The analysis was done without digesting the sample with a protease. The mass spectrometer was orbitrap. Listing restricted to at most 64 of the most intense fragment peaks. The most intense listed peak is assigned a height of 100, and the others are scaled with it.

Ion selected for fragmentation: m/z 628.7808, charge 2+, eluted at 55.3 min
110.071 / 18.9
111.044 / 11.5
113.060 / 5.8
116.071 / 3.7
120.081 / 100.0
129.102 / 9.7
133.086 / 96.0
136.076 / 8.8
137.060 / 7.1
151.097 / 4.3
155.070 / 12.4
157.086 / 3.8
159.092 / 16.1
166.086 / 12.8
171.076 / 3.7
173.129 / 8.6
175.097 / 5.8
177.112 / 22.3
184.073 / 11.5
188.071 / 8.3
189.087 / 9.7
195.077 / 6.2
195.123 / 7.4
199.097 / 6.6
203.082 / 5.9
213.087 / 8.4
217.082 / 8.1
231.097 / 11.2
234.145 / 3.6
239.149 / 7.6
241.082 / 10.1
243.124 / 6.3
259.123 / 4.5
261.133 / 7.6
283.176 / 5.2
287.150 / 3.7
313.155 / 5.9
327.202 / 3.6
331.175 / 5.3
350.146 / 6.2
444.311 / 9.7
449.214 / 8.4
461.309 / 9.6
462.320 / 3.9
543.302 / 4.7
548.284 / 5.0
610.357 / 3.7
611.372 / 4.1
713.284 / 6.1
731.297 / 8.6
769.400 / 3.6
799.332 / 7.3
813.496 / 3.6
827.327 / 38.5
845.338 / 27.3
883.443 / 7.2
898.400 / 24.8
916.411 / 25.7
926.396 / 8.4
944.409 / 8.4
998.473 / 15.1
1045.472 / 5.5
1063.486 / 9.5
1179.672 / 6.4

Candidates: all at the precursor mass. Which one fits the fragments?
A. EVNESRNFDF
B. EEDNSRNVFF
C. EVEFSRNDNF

Answer: B, EEDNSRNVFF. Matched b and y fragment ions: 1 for A, 8 for B and 1 for C.

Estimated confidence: 0.99
Ions assigned:
ion	m/z
immonium F	120.081
y1	166.086
a2	231.097
b2-18	241.082
y2	313.155
b6-18	713.284
b6	731.297
y6	769.400
b7-18	827.327
b7	845.338
y7	883.443
a8	916.411
b8-18	926.396
b8	944.409
y8	998.473